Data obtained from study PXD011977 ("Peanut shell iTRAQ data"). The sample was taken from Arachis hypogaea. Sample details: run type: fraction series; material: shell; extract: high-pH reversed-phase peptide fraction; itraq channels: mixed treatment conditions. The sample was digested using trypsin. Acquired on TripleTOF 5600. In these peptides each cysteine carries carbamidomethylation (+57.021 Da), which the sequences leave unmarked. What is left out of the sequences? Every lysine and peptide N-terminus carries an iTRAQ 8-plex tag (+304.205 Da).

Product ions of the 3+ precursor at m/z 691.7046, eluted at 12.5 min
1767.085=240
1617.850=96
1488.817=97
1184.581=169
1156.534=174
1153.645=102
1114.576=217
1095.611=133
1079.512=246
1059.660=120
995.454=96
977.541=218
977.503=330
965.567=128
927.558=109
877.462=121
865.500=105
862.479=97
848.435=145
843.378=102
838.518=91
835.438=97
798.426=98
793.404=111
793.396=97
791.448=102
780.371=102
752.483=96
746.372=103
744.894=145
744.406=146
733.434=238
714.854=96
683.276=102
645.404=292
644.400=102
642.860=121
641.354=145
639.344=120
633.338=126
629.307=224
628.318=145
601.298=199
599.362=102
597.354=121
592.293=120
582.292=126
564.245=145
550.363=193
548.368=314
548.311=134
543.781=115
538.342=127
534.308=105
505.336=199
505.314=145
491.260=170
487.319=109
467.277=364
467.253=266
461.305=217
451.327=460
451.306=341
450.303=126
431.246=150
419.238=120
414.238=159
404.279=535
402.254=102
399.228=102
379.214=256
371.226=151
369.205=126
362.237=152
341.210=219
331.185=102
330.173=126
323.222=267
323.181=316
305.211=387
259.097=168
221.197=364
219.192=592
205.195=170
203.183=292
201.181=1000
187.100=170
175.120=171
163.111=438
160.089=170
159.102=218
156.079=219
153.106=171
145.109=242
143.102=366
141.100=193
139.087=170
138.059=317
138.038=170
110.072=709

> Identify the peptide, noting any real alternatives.
VTIDEDHSLNPPK [99%]

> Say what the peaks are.
110.072 = imm(H), 404.279 = b(1), 305.211 = intact tag, 977.503 = b(6), 548.368 = y(2), 323.222 = y(3)++, 733.434 = b(4), 1114.576 = b(7), 505.336 = b(2), 601.298 = b(8)++, 592.293 = b(8)-H2O++, 487.319 = b(2)-H2O, 862.479 = b(5), 835.438 = y(12)++, 714.854 = b(10)++

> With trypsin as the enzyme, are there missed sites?
It has none.